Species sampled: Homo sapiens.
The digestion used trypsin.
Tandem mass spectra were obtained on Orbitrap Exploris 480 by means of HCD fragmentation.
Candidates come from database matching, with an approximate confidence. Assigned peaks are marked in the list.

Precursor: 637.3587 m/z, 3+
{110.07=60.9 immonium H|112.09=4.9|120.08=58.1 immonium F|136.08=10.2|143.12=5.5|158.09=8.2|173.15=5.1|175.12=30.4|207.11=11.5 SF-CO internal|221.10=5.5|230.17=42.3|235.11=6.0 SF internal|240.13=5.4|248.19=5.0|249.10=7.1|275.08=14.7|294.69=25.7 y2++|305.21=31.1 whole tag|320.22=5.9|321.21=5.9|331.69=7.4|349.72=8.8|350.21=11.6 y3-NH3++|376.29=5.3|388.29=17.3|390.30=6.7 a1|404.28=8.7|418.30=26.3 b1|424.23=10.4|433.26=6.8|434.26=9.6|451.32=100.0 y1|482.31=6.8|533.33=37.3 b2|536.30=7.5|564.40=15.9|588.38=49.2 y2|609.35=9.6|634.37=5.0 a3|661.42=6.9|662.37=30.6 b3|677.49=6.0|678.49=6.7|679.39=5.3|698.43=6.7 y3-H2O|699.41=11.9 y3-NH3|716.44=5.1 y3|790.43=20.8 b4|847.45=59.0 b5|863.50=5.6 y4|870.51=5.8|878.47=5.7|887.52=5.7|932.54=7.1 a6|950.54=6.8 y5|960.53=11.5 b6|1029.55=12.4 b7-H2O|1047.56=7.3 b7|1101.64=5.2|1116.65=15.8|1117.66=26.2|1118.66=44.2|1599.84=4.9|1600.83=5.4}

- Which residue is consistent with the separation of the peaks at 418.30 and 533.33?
  Spacing 115.03 -> aspartate (D), residue mass 115.03.

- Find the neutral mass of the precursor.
  Using (m/z − 1.00728) × 3, the mass is 1909.054 Da.

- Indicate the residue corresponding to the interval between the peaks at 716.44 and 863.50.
  Gap: 147.06 | Match: phenylalanine (F) | Residue mass: 147.07

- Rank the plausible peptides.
  (tmtpro)-LDEQGLSFQHK(tmtpro)
Match confidence: high, 99%

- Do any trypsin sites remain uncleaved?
  No.

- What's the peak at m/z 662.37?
  The peak at m/z 662.37 comes from b3, that is, the first 3 residues (LDE), charge 1+.

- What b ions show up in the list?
  b1, b2, b3, b4, b5, b6 and b7.

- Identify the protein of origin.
  Signal-induced proliferation-associated 1-like protein 2 (SIPA1L2, Q9P2F8), residues 598 to 608.